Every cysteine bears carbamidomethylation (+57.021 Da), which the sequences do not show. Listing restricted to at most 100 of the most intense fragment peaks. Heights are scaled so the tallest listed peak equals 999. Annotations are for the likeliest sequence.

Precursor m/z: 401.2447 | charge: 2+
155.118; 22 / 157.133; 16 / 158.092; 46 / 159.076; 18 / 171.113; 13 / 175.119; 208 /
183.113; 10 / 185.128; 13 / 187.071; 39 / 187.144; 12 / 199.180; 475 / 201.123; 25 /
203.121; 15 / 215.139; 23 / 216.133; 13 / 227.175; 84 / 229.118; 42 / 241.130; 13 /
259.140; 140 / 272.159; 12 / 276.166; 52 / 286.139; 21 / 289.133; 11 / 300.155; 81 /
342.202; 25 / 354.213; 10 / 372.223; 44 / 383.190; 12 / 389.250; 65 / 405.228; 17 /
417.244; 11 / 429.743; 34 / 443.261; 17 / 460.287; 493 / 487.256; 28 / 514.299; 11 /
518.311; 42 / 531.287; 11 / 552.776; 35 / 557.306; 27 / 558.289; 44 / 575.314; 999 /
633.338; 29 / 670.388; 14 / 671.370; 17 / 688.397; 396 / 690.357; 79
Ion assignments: 575.314 (y5) | 460.287 (y4) | 199.180 (a2) | 688.397 (y6) | 175.119 (y1) | 259.140 (y2-NH3) | 227.175 (b2) | 300.155 (LDA internal) | 389.250 (y3) | 276.166 (y2) | 158.092 (y1-NH3) | 558.289 (y5-NH3) | 372.223 (y3-NH3) | 229.118 (LD internal) | 187.071 (DA internal) | 557.306 (y5-H2O) | 342.202 (b3) | 201.123 (LD-CO internal) | 215.139 (LT internal) | 159.076 (DA-CO internal) | 671.370 (y6-NH3) | 443.261 (y4-NH3) | 157.133 (AL-CO internal) | 670.388 (y6-H2O) | 185.128 (AL internal) | 187.144 (LT-CO internal)
Proposed peptides:
#1 ILDALTR | secure
Theoretical neutral mass: 800.4756 Da | Precursor error: -0.9 ppm | Explained intensity: 88% | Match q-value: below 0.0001 | Taxon: Ruegeria pomeroyi | Observed mass: 800.475 Da

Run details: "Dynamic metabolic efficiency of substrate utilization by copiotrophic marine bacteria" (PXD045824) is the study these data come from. Species listed for the study: Alteromonas macleodii and Ruegeria pomeroyi DSS-3. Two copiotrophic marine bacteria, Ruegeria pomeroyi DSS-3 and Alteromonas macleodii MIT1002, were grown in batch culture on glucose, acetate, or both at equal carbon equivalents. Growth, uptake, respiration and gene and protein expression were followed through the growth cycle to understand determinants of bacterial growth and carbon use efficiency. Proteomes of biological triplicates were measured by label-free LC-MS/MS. The sample: strain: DSS-3; material: cells; medium: acetate. Proteins were cut into peptides with trypsin. Acquisition was done on Orbitrap Fusion.